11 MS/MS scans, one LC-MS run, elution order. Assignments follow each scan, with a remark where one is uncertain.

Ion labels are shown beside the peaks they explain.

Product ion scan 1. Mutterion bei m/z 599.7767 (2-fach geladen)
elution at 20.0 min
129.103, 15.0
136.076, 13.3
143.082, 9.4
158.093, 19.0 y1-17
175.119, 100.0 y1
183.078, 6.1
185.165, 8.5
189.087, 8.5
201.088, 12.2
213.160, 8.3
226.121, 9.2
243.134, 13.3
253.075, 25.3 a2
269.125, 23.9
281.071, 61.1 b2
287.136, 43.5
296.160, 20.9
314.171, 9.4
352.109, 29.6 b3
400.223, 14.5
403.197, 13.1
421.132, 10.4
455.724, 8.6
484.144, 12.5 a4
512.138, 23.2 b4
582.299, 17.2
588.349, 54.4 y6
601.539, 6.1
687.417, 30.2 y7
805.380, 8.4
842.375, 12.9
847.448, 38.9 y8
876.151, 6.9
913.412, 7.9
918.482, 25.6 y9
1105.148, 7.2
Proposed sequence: C[Pyro-carbamidomethyl]HAC[Carbamidomethyl]VGGTVVR, probability 0.75 or another sequence or form, probability 0.25

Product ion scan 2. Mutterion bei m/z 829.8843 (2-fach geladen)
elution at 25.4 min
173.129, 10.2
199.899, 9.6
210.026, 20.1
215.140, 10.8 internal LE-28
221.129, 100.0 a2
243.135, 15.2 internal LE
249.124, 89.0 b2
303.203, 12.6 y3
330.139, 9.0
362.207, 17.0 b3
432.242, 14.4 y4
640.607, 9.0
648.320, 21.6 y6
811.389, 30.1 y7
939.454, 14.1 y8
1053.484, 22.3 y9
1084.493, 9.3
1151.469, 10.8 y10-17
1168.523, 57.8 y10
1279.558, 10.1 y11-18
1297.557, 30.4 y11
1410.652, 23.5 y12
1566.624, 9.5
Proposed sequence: TFLEN[Deamidated]NQYTDEGVK, probability 0.90 or TFLENN[Deamidated]QYTDEGVK, probability 0.05
Positional isomers that this scan does not fully resolve.
PTMs: deamidation on N5
Elemental formula: C72H107N17O28
Theoretical neutral mass: 1657.7471 Da
Mass error: +4.2 ppm

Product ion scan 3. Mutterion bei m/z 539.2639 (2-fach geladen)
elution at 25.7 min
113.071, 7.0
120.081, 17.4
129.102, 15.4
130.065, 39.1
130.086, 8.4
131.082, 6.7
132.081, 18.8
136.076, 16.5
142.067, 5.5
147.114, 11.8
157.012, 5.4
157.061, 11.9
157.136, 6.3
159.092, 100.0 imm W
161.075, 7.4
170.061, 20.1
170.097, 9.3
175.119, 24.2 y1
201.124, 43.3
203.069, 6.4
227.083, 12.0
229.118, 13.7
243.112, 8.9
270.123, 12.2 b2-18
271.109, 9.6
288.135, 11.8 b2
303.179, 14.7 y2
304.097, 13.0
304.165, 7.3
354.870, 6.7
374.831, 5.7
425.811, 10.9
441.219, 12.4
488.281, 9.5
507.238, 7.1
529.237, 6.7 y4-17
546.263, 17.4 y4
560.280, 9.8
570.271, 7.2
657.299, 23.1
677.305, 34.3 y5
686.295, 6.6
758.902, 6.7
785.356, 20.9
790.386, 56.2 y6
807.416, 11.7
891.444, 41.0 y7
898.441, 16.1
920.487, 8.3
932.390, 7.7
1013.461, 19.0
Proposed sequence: WTLMNEQR, probability 0.99
PTMs: none
Elemental formula: C46H72N14O14S
Theoretical neutral mass: 1076.5073 Da
Mass error: +5.5 ppm

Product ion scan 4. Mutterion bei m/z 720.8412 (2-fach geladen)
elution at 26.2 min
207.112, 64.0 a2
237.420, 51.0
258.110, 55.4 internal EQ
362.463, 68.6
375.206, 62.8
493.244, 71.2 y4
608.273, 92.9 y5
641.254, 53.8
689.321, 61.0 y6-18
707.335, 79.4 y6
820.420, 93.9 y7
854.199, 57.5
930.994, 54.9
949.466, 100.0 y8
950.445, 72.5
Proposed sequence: FSEQELVDC[Carbamidomethyl]SVK, probability 0.90
PTMs: carbamidomethylation on C9
Elemental formula: C61H97N15O23S
Theoretical neutral mass: 1439.6602 Da
Mass error: +5.3 ppm

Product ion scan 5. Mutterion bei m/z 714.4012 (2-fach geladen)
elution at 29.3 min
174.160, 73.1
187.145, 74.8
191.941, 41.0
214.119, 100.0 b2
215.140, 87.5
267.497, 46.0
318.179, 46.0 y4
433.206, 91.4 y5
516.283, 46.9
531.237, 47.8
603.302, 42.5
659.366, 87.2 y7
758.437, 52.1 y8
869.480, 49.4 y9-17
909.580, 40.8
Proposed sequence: VNTNLQVILN[Deamidated]GGGK, probability 0.90
PTMs: deamidation on N10
Elemental formula: C61H106N18O21
Theoretical neutral mass: 1426.7780 Da
Mass error: +6.9 ppm

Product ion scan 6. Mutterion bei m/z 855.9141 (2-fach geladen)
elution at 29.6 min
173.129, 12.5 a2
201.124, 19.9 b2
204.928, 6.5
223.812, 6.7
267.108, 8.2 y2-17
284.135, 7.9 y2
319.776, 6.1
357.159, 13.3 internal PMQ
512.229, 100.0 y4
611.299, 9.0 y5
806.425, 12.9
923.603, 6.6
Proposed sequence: SLLSNVEGDNAVPMQH, probability 0.90
PTMs: none
Elemental formula: C71H115N21O26S
Theoretical neutral mass: 1709.8043 Da
Mass error: +5.5 ppm

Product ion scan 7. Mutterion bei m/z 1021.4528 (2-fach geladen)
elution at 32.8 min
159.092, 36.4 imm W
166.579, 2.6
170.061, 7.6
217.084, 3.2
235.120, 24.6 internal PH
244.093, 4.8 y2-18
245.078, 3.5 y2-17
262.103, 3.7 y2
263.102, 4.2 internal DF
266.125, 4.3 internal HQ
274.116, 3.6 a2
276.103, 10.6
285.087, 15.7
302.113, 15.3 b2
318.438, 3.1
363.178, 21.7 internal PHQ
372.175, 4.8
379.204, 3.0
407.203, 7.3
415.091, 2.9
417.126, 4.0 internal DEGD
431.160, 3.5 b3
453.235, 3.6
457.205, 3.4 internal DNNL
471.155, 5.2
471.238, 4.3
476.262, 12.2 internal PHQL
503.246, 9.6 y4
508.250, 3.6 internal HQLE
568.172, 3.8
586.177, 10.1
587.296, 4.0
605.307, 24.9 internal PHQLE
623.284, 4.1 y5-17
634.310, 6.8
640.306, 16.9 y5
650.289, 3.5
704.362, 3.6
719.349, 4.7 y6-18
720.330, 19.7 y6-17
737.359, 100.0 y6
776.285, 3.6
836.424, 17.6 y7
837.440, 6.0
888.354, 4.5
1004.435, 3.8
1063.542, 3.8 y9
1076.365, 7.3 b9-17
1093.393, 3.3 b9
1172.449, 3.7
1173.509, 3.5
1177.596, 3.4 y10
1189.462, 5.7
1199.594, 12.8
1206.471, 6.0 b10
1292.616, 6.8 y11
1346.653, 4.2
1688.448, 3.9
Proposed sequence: WDEGDFDNNLVPHQLEN, probability 0.99
PTMs: none
Elemental formula: C89H124N24O32
Theoretical neutral mass: 2040.8813 Da
Mass error: +4.7 ppm

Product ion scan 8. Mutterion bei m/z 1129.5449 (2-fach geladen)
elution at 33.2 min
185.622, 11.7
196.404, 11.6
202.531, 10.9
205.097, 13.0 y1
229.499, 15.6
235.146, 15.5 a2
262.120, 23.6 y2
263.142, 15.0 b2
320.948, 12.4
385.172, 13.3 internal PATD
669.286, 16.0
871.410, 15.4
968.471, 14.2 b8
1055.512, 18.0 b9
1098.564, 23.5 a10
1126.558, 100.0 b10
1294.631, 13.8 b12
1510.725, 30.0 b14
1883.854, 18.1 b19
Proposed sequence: YVLTGRYDSAPATDGSGTALGW, probability 0.90
PTMs: none
Elemental formula: C100H148N26O34
Theoretical neutral mass: 2257.0651 Da
Mass error: +4.5 ppm

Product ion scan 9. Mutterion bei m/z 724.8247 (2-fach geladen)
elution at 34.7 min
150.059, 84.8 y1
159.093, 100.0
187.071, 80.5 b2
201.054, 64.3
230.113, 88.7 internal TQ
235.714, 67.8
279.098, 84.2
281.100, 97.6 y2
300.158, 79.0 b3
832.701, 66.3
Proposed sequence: DALENIDPATQMM, probability 0.85 or another sequence or form, probability 0.15
PTMs: none
Elemental formula: C59H97N15O23S2
Theoretical neutral mass: 1447.6323 Da
Mass error: +1.7 ppm

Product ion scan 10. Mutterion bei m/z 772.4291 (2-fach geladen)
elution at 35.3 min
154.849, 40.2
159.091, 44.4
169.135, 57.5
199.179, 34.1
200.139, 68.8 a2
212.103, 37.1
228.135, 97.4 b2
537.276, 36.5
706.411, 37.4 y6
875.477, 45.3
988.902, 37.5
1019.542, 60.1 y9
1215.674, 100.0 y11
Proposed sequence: NLTPVNAQFIDAIK, probability 0.90
PTMs: none
Elemental formula: C70H114N18O21
Theoretical neutral mass: 1542.8406 Da
Mass error: +2.0 ppm

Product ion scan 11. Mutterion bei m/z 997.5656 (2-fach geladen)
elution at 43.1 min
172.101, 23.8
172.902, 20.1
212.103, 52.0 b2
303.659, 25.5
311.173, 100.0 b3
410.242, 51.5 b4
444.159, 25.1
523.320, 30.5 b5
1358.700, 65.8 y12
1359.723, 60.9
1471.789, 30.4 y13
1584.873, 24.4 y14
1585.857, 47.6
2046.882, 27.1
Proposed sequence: PNVVLIGEEVEQLNLSLK, probability 0.90
PTMs: none
Elemental formula: C89H152N22O29
Theoretical neutral mass: 1993.1096 Da
Mass error: +3.6 ppm

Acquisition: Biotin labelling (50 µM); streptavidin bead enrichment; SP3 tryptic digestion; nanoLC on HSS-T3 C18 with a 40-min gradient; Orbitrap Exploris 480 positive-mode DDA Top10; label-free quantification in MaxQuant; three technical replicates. Recorded for this sample: organism: Plasmodium falciparum; strain: NF54; extract: streptavidin pull-down of biotinylated proteins; method: nanoLC-MS/MS Orbitrap Exploris 480 DDA positive mode. Digested with trypsin. Frag. method: HCD.